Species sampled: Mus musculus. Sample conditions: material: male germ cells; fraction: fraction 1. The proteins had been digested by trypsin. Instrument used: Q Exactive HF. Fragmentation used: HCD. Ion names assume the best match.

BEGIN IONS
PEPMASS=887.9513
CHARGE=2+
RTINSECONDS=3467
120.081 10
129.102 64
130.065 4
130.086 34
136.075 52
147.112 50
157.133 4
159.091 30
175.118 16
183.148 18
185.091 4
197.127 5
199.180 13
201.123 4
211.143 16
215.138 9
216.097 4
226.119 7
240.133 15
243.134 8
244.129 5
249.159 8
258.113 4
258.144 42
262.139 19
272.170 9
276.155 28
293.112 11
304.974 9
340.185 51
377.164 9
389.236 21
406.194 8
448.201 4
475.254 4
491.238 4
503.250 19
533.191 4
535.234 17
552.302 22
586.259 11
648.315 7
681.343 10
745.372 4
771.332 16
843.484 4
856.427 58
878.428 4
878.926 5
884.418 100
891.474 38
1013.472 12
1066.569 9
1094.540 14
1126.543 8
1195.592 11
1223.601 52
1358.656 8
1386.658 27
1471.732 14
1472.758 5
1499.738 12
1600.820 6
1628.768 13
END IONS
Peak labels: 147.112 (y1 +K), 276.155 (y2 +E), 389.236 (y3 +L), 552.302 (y4 +Y), 681.343 (y5 +E), 891.474 (y7 +PL), 586.259 (b5), 771.332 (b7 +QG), 884.418 (b8 +I), 491.238 (b9++ +P), 1094.540 (b10 +L), 1223.601 (b11 +E), 1386.658 (b12 +Y), 1499.738 (b13 +L), 1628.768 (b14 +E), 129.102 (y1-H2O), 130.086 (y1-NH3), 258.144 (y2-H2O), 377.164 (b7-H2O++), 856.427 (a8), 1358.656 (a12), 183.148 (internal IP-CO), 211.143 (internal IP), 215.138 (internal LE-CO), 243.134 (internal LE), 293.112 (internal EY), 340.185 (internal PLE), 406.194 (internal LEY), 503.250 (internal PLEY), 535.234 (internal EYLE), 745.372 (internal PLEYLE), 136.075 (Imm-Y)
Possible sequences:
* GRNEEQGIPLEYLEK, probability 0.99
Calculated monoisotopic mass: 1773.8897 Da
Explained intensity: 76%
Bond coverage: 9 of 14
Protein: Deoxycytidine kinase (Dck, P43346)
Protein positions: 193-207
Protein's organism: Mus musculus
Observed mass: 1773.888 Da
Order taken from the database: G1-E5, Q6-G7